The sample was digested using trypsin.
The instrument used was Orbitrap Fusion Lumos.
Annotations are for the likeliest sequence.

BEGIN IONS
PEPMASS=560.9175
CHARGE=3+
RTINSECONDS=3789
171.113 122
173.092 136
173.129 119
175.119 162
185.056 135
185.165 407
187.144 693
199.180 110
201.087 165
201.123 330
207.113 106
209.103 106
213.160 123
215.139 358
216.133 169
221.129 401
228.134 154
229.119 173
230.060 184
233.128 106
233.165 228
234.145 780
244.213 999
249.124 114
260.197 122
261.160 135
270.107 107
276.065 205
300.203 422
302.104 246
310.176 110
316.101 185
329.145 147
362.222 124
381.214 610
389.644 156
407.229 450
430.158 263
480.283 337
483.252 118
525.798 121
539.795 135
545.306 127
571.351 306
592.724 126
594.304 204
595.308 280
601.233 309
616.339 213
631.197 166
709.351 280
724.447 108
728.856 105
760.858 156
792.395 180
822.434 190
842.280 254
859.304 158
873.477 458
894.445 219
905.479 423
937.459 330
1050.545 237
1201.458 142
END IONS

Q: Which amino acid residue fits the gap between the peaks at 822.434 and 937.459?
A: The observed gap, 115.025, agrees with the residue mass of aspartate (D), 115.027.

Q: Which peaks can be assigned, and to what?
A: 234.145 y2, 381.214 y3, 480.283 y4, 595.308 y5, 709.351 y6, 822.434 y7, 937.459 y8, 1050.545 y9, 594.304 y10++, 760.858 y13++, 276.065 b2, 631.197 b5, 316.101 b5++, 859.304 b7, 430.158 b7++, 1201.458 b10, 601.233 b10++, 216.133 y2-H2O, 728.856 y13-CH4SO++, 592.724 b10-NH3++, 329.145 internal NDV

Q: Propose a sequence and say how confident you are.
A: C[+57.0215]DM[+15.9949]AHLDLNDVFSK - high, 99%

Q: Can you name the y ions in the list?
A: y2, y3, y4, y5, y6, y7, y8, y9, y10 and y13.

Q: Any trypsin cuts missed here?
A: None were missed.

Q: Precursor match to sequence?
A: The m/z calculates to 560.9167, so the error is +1.4 ppm.

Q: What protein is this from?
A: Alpha-amylase family protein (EHI_023360, C4LUP7), residues 219 to 232.